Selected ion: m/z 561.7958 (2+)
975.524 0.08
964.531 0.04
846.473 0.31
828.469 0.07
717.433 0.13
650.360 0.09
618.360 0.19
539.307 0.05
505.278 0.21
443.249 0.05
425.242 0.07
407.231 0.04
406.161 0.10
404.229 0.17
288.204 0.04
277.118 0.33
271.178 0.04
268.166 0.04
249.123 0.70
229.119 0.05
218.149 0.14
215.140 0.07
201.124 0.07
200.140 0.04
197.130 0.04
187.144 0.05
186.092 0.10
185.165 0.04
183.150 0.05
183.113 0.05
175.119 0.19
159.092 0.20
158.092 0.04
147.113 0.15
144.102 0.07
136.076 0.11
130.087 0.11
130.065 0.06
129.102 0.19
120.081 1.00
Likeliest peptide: FEEVLTWAK
Confidence in the match: 99%
Modified residues: none
Molecular formula: C54H79N11O15
Protein's organism: Mus musculus
Order taken from the database: none
Fragment assignments:
mz,ion
147.113,y1 +K
218.149,y2 +A
404.229,y3 +W
505.278,y4 +T
618.360,y5 +L
717.433,y6 +V
846.473,y7 +E
975.524,y8 +E
277.118,b2 +FE
406.161,b3 +E
129.102,y1-H2O
130.087,y1-NH3
200.140,y2-H2O
201.124,y2-NH3
828.469,y7-H2O
249.123,a2
187.144,internal LT-CO
197.130,internal LT-H2O
215.140,internal LT
229.119,internal EV
443.249,internal EVLT
120.081,F immonium
159.092,W immonium

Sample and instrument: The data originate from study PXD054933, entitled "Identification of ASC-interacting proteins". The sample was obtained from Mus musculus. Immunoprecipitation-mass spectrometry with an anti-ASC antibody was used to find proteins that interact with ASC during NLRP3 inflammasome stimulation. Wild-type and Asc knockout mouse bone marrow-derived macrophages were stimulated with LPS and ATP. The knockout IP serves as the background control. Conditions of this sample: material: bone marrow-derived macrophages; genotype: wild type; treatment: LPS plus ATP; dose: LPS 500 ng/mL, ATP 5 mM; extract: anti-ASC immunoprecipitation. The protein sample was treated with trypsin for digestion. These are HCD spectra acquired on Q Exactive HF.